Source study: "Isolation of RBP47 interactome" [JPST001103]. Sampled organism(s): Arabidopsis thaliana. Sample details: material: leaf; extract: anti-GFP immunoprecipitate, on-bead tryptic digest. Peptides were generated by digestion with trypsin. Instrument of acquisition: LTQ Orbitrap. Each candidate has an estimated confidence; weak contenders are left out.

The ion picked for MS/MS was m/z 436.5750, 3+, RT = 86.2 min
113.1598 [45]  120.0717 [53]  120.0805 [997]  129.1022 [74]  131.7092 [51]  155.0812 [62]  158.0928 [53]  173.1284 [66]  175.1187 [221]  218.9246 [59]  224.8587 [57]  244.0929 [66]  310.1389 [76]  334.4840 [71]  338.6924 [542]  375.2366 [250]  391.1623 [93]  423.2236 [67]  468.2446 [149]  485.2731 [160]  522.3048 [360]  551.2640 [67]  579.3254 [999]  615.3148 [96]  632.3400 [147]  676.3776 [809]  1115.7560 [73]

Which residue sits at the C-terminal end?
Arginine, R.

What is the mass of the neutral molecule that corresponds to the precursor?
A neutral mass of 1306.703 Da follows from (m/z − 1.00728) × 3.

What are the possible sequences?
KLDQFPGFSIR, 0.99

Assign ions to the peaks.
120.0805,imm. F
155.0812,int PG
158.0928,y1-17
175.1187,y1
244.0929,int DQ
338.6924,y6^2
375.2366,y3
391.1623,int DQF
468.2446,b4-17
485.2731,b4
522.3048,y4
579.3254,y5
615.3148,b5-17
632.3400,b5
676.3776,y6